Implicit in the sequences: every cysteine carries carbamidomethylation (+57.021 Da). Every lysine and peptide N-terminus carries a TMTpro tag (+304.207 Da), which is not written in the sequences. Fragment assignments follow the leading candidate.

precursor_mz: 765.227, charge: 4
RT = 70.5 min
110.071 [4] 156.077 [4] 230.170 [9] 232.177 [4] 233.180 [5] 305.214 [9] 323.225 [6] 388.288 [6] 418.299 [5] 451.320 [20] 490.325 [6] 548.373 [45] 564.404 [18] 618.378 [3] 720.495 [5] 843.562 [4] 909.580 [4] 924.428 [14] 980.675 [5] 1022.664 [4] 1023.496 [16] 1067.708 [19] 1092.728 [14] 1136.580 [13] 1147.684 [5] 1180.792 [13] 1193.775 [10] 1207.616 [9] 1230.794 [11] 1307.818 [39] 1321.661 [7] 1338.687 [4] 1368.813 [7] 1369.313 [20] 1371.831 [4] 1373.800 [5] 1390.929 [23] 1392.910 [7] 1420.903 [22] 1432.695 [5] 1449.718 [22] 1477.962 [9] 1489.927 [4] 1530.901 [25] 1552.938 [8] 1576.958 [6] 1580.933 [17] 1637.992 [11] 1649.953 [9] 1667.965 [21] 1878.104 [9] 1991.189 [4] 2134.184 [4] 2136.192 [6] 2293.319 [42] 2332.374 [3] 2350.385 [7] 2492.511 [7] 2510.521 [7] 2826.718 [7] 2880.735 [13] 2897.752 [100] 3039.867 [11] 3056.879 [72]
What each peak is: intact tag 305.21, b1 418.30, y1 451.32, b3 2+ 490.33, y2 548.37, int(PIISK) 843.56, y3 980.68, y4 1067.71, b4 1092.73, y5 1180.79, b5 1193.78, b6 1307.82, y7 1390.93, a7 1392.91, b7 1420.90, y8 1477.96, a8 1552.94, b8 1580.93, y9 1637.99, b9-H2O 1649.95, b9 1667.97, b11 1878.10, b12 1991.19, b14-H2O 2492.51, b14 2510.52
Best hit: IKELTNICSPIISKPK
Confidence: very high, 99%
Modified residues: only the fixed ones; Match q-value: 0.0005; Precursor neutral mass: 3056.879 Da; Order not fixed by the main ion series: K2-E3, P10-I11

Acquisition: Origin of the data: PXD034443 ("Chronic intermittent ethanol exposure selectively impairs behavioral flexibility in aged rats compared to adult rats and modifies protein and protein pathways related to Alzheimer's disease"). The origin of the sample is Rattus norvegicus. Digest: trypsin. Data acquired on Q Exactive HF.